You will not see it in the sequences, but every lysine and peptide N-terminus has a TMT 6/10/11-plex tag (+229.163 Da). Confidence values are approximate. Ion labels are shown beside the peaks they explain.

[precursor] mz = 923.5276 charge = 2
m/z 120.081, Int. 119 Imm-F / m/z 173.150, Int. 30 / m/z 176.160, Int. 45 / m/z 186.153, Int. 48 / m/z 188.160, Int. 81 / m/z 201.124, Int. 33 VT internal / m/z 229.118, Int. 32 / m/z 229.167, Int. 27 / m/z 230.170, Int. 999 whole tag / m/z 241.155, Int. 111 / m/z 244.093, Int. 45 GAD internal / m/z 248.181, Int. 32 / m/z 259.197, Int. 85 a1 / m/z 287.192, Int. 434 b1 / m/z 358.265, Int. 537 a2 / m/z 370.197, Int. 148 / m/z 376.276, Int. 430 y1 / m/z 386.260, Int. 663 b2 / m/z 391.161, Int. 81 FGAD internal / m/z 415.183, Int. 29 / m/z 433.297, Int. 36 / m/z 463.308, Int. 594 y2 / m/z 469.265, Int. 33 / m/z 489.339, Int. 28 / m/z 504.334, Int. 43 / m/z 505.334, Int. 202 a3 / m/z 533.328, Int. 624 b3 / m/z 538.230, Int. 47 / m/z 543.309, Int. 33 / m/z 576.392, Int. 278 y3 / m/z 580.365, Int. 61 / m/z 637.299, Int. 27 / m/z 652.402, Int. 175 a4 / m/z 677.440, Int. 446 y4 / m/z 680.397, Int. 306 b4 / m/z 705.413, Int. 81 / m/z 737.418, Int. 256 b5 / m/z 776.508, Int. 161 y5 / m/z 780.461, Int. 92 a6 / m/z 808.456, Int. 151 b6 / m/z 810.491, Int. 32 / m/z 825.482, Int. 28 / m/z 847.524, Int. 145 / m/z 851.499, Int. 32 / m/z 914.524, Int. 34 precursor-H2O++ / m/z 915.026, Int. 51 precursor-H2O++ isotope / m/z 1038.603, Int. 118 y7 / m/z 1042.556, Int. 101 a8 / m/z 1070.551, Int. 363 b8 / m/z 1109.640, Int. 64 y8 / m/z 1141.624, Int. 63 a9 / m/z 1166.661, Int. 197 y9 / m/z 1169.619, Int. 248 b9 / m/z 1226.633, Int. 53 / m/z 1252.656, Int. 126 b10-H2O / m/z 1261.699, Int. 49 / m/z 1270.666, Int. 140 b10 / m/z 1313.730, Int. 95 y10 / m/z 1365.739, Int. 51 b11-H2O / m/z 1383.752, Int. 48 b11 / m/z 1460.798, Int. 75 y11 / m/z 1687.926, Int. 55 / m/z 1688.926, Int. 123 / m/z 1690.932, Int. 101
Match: GVFFGADFVTISK 0.99
Precursor error: -1.9 ppm
Matched intensity: 84%
Bond coverage: 11 of 12
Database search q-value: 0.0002
Order not fixed by the main ion series: D7-F8

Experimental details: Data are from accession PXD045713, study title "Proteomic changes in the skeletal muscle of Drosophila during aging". Sampled organism(s): Drosophila melanogaster. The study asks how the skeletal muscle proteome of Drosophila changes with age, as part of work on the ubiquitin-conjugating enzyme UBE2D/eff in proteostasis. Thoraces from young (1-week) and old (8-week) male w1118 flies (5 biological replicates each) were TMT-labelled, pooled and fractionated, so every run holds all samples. Recorded for this sample: run type: fraction series; strain: w1118; material: thorax (skeletal muscle), male; mixed conditions: age 1 week and 8 weeks; fraction: 15. Proteolysis: trypsin. Tandem mass spectra were obtained on Orbitrap Fusion by means of HCD fragmentation.